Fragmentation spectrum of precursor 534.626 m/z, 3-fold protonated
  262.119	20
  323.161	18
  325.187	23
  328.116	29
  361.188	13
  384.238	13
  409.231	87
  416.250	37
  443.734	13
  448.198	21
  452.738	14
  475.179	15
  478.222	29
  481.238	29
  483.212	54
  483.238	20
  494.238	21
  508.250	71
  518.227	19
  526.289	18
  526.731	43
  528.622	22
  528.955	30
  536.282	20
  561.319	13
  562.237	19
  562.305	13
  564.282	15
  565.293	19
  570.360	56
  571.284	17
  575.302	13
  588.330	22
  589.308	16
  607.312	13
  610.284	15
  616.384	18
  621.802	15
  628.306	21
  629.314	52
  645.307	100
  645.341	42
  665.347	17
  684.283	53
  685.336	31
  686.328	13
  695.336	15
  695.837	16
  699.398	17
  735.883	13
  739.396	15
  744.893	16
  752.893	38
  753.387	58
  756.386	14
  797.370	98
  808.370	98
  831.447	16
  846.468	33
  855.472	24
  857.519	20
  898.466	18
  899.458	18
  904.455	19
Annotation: y5 (570.360), y6 (699.398), y7 (846.468), y9(2+) (561.319), b4 (481.238), b5 (628.306), b8-NH3(2+) (508.250), p-H2O(3+) (528.622), p-NH3(3+) (528.955)
Best match: HTIEFKFEPNVIK (99%)
Calculated monoisotopic mass: 1600.8613 Da
Share of listed intensity explained: 16%
Cleavages seen: 5 of 12
Observed mass: 1600.856 Da

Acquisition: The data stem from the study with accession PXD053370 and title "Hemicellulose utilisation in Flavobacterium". The material is from Flavobacterium sp. F52. Recorded for this sample: material: whole cells; medium: minimal A medium with glucose. Proteins were subjected to digestion with trypsin. Mass spectrometer used: Orbitrap Fusion.